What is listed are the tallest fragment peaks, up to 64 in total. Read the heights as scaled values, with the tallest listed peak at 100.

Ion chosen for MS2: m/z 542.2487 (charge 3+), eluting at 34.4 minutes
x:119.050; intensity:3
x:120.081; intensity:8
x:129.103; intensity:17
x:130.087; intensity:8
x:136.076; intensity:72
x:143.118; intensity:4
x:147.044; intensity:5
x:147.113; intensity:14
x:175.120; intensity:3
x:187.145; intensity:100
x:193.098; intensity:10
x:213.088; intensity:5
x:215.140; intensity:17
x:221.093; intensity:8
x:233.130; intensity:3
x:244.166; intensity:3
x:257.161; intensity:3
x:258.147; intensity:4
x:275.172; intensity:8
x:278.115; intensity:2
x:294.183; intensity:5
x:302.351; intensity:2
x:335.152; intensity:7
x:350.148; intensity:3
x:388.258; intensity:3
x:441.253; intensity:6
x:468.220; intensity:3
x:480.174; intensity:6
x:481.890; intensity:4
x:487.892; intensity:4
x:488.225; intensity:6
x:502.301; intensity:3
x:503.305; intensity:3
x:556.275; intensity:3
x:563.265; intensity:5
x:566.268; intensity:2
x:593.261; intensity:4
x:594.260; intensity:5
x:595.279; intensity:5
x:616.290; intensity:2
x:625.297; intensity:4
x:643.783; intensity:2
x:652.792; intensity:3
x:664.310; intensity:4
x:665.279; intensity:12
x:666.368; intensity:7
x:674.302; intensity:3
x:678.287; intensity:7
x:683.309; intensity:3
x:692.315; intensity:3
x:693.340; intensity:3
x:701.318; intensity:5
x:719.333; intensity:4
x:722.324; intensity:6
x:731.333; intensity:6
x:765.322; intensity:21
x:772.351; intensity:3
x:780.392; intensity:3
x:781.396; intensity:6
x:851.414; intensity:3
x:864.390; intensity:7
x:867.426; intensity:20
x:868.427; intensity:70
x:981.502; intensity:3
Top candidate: YPDHM[Dioxidation]KQHDFFK
ID confidence: moderate
Precursor neutral mass: 1623.724 Da
Assigned peaks:
x:119.050; intensity:3; annotation:unassigned
x:120.081; intensity:8; annotation:immonium F
x:129.103; intensity:17; annotation:y1-H2O+
x:130.087; intensity:8; annotation:y1-NH3+
x:136.076; intensity:72; annotation:immonium Y
x:143.118; intensity:4; annotation:unassigned
x:147.044; intensity:5; annotation:unassigned
x:147.113; intensity:14; annotation:y1+
x:175.120; intensity:3; annotation:unassigned
x:187.145; intensity:100; annotation:unassigned
x:193.098; intensity:10; annotation:unassigned
x:213.088; intensity:5; annotation:unassigned
x:215.140; intensity:17; annotation:unassigned
x:221.093; intensity:8; annotation:unassigned
x:233.130; intensity:3; annotation:a2+
x:244.166; intensity:3; annotation:unassigned
x:257.161; intensity:3; annotation:unassigned
x:258.147; intensity:4; annotation:unassigned
x:275.172; intensity:8; annotation:unassigned
x:278.115; intensity:2; annotation:unassigned
x:294.183; intensity:5; annotation:y2+
x:302.351; intensity:2; annotation:unassigned
x:335.152; intensity:7; annotation:unassigned
x:350.148; intensity:3; annotation:int(PDH)
x:388.258; intensity:3; annotation:unassigned
x:441.253; intensity:6; annotation:y3+
x:468.220; intensity:3; annotation:unassigned
x:480.174; intensity:6; annotation:unassigned
x:481.890; intensity:4; annotation:unassigned
x:487.892; intensity:4; annotation:y11+++
x:488.225; intensity:6; annotation:y11+++ iso1
x:502.301; intensity:3; annotation:unassigned
x:503.305; intensity:3; annotation:unassigned
x:556.275; intensity:3; annotation:y4+
x:563.265; intensity:5; annotation:unassigned
x:566.268; intensity:2; annotation:unassigned
x:593.261; intensity:4; annotation:unassigned
x:594.260; intensity:5; annotation:unassigned
x:595.279; intensity:5; annotation:unassigned
x:616.290; intensity:2; annotation:y9-H2O++
x:625.297; intensity:4; annotation:y9++
x:643.783; intensity:2; annotation:unassigned
x:652.792; intensity:3; annotation:unassigned
x:664.310; intensity:4; annotation:unassigned
x:665.279; intensity:12; annotation:unassigned
x:666.368; intensity:7; annotation:unassigned
x:674.302; intensity:3; annotation:y10-NH3++
x:678.287; intensity:7; annotation:unassigned
x:683.309; intensity:3; annotation:unassigned
x:692.315; intensity:3; annotation:unassigned
x:693.340; intensity:3; annotation:y5+
x:701.318; intensity:5; annotation:unassigned
x:719.333; intensity:4; annotation:unassigned
x:722.324; intensity:6; annotation:unassigned
x:731.333; intensity:6; annotation:y11++
x:765.322; intensity:21; annotation:unassigned
x:772.351; intensity:3; annotation:unassigned
x:780.392; intensity:3; annotation:unassigned
x:781.396; intensity:6; annotation:unassigned
x:851.414; intensity:3; annotation:unassigned
x:864.390; intensity:7; annotation:unassigned
x:867.426; intensity:20; annotation:unassigned
x:868.427; intensity:70; annotation:unassigned
x:981.502; intensity:3; annotation:unassigned

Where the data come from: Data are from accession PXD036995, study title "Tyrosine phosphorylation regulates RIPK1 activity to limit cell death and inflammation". The sample material stems from Homo sapiens. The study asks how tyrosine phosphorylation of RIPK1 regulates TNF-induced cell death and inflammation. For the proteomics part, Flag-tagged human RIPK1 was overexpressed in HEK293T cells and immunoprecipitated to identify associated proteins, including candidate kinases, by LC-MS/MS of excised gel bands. Conditions of this sample: strain: HEK293T; material: cells; genotype: overexpression of Flag-tagged human RIPK1; treatment: anti-Flag pull-down of Flag-RIPK1; extract: anti-Flag immunoprecipitate, in-gel tryptic digest. Digestion enzyme: trypsin. Which instrument and fragmentation? Orbitrap Fusion and HCD.